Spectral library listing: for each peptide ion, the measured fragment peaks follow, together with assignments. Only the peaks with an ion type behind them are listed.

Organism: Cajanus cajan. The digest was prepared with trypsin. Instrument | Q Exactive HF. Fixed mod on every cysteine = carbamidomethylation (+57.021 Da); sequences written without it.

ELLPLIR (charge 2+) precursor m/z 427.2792
158.093 1 y1-NH3+
175.119 20 y1+
183.150 12 int LP-CO
211.144 9 int LP
215.139 41 a2+
225.124 8 b2-H2O+
243.134 14 b2+
249.673 16 y4++
271.176 2 y2-NH3+
288.203 10 y2+
324.228 5 int LLP
401.287 18 y3+
481.313 9 y4-NH3+
498.340 100 y4+
611.425 25 y5+
Confidence: 95%

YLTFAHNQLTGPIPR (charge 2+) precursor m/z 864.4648
136.076 40 immonium Y
175.119 8 y1+
209.103 6 int AH
249.123 9 int TF
249.160 50 a2+
255.145 18 y2-NH3+
272.171 23 y2+
277.155 37 b2+
320.160 7 int TFA
360.191 26 b3-H2O+
378.202 24 b3+
539.330 32 y5+
566.814 20 y10++
602.334 7 y11++
640.379 33 y6+
675.872 6 y12++
726.391 16 y13++
726.893 16 y13++ iso1
753.464 27 y7+
847.408 6 b7+
855.460 6 precursor-H2O++
881.519 34 y8+
995.562 100 y9+
1132.623 74 y10+
1186.640 6 y11-NH3+
1203.656 46 y11+
1350.727 19 y12+
1451.769 22 y13+
Confidence: 99%